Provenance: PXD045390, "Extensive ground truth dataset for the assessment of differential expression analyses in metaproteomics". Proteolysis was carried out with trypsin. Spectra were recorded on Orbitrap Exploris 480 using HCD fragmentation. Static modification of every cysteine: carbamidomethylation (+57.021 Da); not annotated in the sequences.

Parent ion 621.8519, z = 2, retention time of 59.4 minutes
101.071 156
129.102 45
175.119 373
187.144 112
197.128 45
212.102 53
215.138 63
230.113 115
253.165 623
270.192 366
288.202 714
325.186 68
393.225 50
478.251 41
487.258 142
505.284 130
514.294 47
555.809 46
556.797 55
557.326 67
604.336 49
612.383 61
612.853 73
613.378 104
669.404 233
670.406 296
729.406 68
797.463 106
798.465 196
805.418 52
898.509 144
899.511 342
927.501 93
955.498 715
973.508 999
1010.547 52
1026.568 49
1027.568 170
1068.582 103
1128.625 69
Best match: LRPASFGPEIR (likely); else LRPAAYGPEIR (unlikely)
Peak identities for the first candidate:
175.119 y1
288.202 y2
514.294 y4
805.418 y7
973.508 y9
487.258 y9^2+
270.192 b2
729.406 b7
955.498 b9
478.251 b9^2+
1068.582 b10
556.797 y10-17^2+
253.165 b2-17
927.501 a9
Likely interfering peptide: ITQTQGPNILR [z=2] - b2 215.138, y5 612.383, y6 669.404, y7 797.463, y8 898.509, y9 1026.568